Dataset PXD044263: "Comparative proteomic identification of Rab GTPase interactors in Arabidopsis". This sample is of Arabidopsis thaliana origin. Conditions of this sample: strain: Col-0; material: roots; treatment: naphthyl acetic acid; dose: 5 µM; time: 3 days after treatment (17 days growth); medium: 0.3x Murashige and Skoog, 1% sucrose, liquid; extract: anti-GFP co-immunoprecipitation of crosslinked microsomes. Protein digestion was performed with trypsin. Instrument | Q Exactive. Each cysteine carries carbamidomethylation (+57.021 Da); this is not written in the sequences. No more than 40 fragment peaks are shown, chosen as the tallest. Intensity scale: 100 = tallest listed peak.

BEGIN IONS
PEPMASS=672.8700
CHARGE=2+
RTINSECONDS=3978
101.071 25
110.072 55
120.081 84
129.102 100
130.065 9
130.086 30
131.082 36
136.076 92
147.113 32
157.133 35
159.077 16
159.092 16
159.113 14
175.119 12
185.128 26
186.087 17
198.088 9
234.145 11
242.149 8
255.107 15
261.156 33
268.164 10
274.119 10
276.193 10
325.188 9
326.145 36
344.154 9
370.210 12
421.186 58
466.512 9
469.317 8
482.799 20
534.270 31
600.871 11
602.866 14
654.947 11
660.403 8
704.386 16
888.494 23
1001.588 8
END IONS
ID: SAGGALALAVLCNK
ID confidence: firm, 99%
Alternatives: none
Molecular formula: C57H101N17O18S | Matched intensity: 48% | Bond coverage: 8 of 13 | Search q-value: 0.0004 | Order taken from the database: S1-A2, G3-A5, A7-L8, A9-V10
Matched peaks: 147.11 y1, 261.16 y2, 421.19 y3, 534.27 y4, 704.39 y6, 888.49 y8, 1001.59 y9, 159.08 b2, 344.15 b5, 129.10 y1-H2O, 130.09 y1-NH3, 198.09 b3-H2O, 255.11 b4-H2O, 326.15 b5-H2O, 131.08 a2, 186.09 int(AGG), 242.15 int(GAL)